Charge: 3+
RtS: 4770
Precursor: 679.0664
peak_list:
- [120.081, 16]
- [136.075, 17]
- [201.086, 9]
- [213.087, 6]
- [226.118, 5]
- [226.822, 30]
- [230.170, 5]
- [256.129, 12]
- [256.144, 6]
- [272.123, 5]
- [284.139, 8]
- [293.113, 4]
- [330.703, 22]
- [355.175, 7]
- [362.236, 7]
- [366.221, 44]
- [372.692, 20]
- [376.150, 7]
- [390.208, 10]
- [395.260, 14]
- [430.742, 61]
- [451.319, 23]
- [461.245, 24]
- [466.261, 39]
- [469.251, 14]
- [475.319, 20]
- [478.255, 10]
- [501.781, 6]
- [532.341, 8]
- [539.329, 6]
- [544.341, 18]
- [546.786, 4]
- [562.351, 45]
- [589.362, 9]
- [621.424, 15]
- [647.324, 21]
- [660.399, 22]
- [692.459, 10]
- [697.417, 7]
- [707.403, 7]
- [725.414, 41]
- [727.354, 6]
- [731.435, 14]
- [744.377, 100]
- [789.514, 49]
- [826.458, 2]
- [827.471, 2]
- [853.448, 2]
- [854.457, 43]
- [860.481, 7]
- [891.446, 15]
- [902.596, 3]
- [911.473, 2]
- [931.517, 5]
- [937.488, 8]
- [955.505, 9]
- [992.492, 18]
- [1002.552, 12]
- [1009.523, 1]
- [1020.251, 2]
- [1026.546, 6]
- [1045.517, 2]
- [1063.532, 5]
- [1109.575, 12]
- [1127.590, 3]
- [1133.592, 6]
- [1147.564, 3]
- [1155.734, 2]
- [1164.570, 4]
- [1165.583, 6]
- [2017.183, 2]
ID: [TMTpro]-GAVGAAEAAMIPAGLK[TMTpro] (near certain, 99%)
Modifications: a TMTpro tag on the N-terminus and a TMTpro tag on K16
Monoisotopic mass: 2034.1793 Da
Intensity explained: 21%
Measured neutral mass: 2034.177 Da
Order not shown by the fragments: A2-V3, G14-L15
Assignments:
- 226.118: int PAG
- 272.123: int AAE
- 362.236: b1
- 395.260: y5++
- 451.319: y1
- 532.341: b3
- 589.362: b4
- 621.424: y3
- 660.399: b5
- 692.459: y4
- 731.435: b6
- 789.514: y5
- 860.481: b7
- 902.596: y6
- 931.517: b8
- 1002.552: b9
- 1133.592: b10

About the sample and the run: The proteins had been digested by trypsin. MS/MS acquired on Orbitrap Fusion Lumos.